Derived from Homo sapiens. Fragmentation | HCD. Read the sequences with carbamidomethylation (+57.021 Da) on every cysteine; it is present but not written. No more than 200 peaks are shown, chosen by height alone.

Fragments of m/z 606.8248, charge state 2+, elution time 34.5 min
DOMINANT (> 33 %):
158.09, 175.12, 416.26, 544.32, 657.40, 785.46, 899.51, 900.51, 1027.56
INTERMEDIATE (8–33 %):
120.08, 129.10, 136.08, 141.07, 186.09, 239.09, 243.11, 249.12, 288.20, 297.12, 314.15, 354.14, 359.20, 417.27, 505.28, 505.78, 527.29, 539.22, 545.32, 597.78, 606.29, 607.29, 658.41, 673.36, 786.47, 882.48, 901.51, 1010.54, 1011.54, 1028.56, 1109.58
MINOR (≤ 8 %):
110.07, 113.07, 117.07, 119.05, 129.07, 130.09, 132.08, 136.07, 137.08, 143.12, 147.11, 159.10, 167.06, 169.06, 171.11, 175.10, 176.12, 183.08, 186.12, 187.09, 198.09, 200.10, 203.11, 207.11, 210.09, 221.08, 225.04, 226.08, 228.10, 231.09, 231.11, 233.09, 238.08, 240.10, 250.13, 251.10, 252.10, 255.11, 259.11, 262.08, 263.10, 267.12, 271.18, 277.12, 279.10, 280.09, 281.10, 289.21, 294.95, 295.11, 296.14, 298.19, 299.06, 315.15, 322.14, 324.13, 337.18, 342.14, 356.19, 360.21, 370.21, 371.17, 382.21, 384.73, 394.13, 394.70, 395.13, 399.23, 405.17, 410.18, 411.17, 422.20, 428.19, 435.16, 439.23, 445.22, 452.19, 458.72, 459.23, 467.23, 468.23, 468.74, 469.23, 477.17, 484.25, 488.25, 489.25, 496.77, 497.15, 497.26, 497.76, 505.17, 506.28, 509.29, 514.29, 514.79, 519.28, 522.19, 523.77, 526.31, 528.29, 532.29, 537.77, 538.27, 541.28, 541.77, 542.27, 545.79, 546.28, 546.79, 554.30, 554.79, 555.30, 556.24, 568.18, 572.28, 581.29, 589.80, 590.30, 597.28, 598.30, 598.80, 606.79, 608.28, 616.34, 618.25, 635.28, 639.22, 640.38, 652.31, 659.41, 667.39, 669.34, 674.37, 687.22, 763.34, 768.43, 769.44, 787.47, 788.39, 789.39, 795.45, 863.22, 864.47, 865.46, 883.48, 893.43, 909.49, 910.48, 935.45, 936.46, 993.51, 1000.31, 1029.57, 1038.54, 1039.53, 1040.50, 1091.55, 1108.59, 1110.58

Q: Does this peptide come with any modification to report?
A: No modifications to list.

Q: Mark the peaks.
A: y1 175.12 | y2 288.20 | y3 416.26 | y4 544.32 | y5 657.40 | y6 785.46 | y7 899.51 | y8 1027.56 | y8^2 514.29 | b2 186.09 | b3 314.15 | b4 428.19 | b5 556.24 | b6 669.34 | b9 1038.54 | y2-NH3 271.18 | y3-NH3 399.23 | y4-H2O 526.31 | y4-NH3 527.29 | y5-NH3 640.38 | y6-NH3 768.43 | y7-NH3 882.48 | y8-NH3 1010.54 | b2-NH3 169.06 | b3-H2O 296.14 | b3-NH3 297.12 | b4-H2O 410.18 | b4-NH3 411.17 | b5-NH3 539.22 | b6-NH3 652.31 | a2 158.09 | int AQ 200.10 | int QN 243.11 | int NQL 356.19 | int QLQ 370.21 | int QNQ 371.17 | int QNQL 484.25 | a2+i 159.10 | y1+i 176.12 | b2+i 187.09 | y2+i 289.21 | b3+i 315.15 | y3+i 417.27 | y8^2+i 514.79 | y4-NH3+i 528.29 | y4+i 545.32 | y5+i 658.41 | y5+2i 659.41 | y6-NH3+i 769.44 | y6+i 786.47 | y6+2i 787.47 | y7-NH3+i 883.48 | y7+i 900.51 | y7+2i 901.51 | y8-NH3+i 1011.54 | y8+i 1028.56 | y8+2i 1029.57 | b9+i 1039.53

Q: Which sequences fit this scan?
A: NAQNQLQQLR (0.99)

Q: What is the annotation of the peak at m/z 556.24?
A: The signal at m/z 556.24 corresponds to b5, namely the first 5 residues (NAQNQ), charge 1+.

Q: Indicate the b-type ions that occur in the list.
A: b2, b3, b4, b5, b6 and b9.